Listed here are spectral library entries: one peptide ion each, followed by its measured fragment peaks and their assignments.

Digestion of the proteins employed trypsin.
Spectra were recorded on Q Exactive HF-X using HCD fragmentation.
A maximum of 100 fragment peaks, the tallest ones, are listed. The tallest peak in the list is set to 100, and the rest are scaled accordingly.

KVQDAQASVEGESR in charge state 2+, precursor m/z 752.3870
129.104 100
217.318 64
262.154 22 y2
300.920 66
300.959 32
315.129 26
419.170 28
419.229 47
448.222 58 y4
471.264 36 b4
474.581 22
731.391 23
743.874 50 precursor-NH3++
763.368 67 y7
834.404 47 y8
962.469 29 y9
963.457 30
1033.508 33 y10
1148.534 47 y11
1276.570 39
Match confidence: confident, 99%

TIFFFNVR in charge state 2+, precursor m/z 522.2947
101.073 5
120.083 18 imm. F
142.125 4
143.120 3
169.136 1
175.122 5 y1
187.147 100 a2
197.131 2 b2-H2O
215.142 21 b2
233.168 3 int(IF-CO)
257.165 1 y2-NH3
261.163 1 int(IF)
267.153 10 int(FF-CO)
274.192 1 y2
294.186 2
295.148 3 int(FF)
300.940 2
362.213 2 b3
371.210 2 y3-NH3
376.192 1
388.236 3 y3
518.280 1 y4-NH3
535.306 18 y4
682.377 22 y5
812.420 2 y6-NH3
829.446 70 y6
Match confidence: confident, 99%

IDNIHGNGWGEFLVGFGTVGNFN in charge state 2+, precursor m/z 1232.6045
120.082 20 imm. F
133.088 8
136.078 9
147.115 6
172.074 10
175.121 8
201.126 7 a2
217.085 8
234.128 7
258.114 7
258.148 50 int(GTV)
260.202 6
261.126 7
262.123 7 y2-H2O
263.106 6 y2-NH3
280.133 25 y2
286.144 100
292.134 7
300.910 6
300.952 16
319.141 14
320.129 7
345.160 11
353.187 7
371.198 9
374.210 6
381.218 8
390.218 6
394.178 7 y3
399.230 75
434.175 7 y4-NH3
444.232 11
451.199 13 y4
468.251 16
475.296 19
486.265 18
495.180 12
498.227 9
519.255 6
533.244 8 y5-NH3
550.271 14 y5
558.280 6
559.262 7
576.291 8 b5-NH3
586.326 8
593.317 10 b5
597.297 36
603.356 22
608.266 15
615.308 18
616.293 10
632.335 7
642.252 7
691.318 6 y7-NH3
708.347 17 y7
716.445 22
724.335 6
762.371 6
763.364 9
764.380 13 b7
778.380 12
780.374 9
821.416 9
838.391 8 y8-NH3
893.399 25
894.414 13 y9-H2O
895.405 11 y9-NH3
912.431 23 y9
926.580 66
1007.486 15 b9
1011.501 8 y10
1039.661 10
1046.854 10
1047.201 14
1047.514 11
1097.036 15
1114.589 6
1116.608 6
1154.707 10
1162.615 11
1164.599 6
1193.548 15 b11
1265.175 7
1265.680 15
1309.681 7
1312.597 7
1326.731 8
1340.625 17 b12
1423.796 91
1425.758 12
1426.628 11
1453.696 24 b13
1535.765 6 b14-NH3
1552.776 40 b14
1570.871 11
1640.748 11
1685.881 10
1756.854 8 b16
1797.941 7
1899.002 6
Match confidence: confident, 99%

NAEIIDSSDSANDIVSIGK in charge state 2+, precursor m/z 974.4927
102.057 9 imm. E
108.284 7
120.083 6
129.104 11 y1-H2O
147.115 5 y1
158.095 9 a2
169.064 7 b2-NH3
175.122 4
185.168 10 int(IV-CO)
186.090 87 b2
186.127 4 y2-H2O
199.184 3 int(II-CO)
201.090 3 int(AE)
204.137 39 y2
213.163 5 int(IV)
215.142 6 int(EI-CO)
216.101 4
216.896 3
227.179 2 int(II)
228.138 2
229.122 2 int(ID)
232.144 5
243.137 6 int(EI)
256.097 3
262.122 10
270.185 2
297.123 3 b3-H2O
298.108 5 b3-NH3
300.927 4
314.176 5 int(AEI)
315.134 100 b3
315.168 3
317.223 9 y3
333.160 12
383.199 6
400.225 8 a4
404.257 46 y4
410.208 5 b4-H2O
411.192 6 b4-NH3
428.220 63 b4
453.245 3
471.256 3
486.282 2
496.285 2
503.326 21 y5
513.308 4 a5
519.255 2
524.280 3 b5-NH3
541.307 10 b5
556.327 2
616.411 7 y6
648.301 3
656.334 4 b6
657.378 5
731.437 3 y7
743.363 3 b7
845.491 7 y8
859.557 4
881.491 2
905.359 4
916.521 7 y9
956.472 6
957.520 4
999.534 2
1003.555 13 y10
1018.449 3
1022.468 2
1023.476 2
1028.058 5
1028.548 7
1042.588 2
1102.579 3
1103.568 2
1118.586 12 y11
1159.596 2
1185.535 2
1186.548 5
1187.110 3
1187.584 6
1188.131 5
1188.613 4
1205.618 15 y12
1292.649 21 y13
1294.189 2
1325.697 6
1326.708 6
1327.695 3
1332.570 2 b13
1371.613 3
1372.607 7
1389.670 2 y14-H2O
1390.656 3 y14-NH3
1407.678 37 y14
1500.641 2
1501.643 7
1502.694 5
1503.728 3 y15-NH3
1520.766 29 y15
1522.738 2
1633.854 7 y16
Match confidence: confident, 99%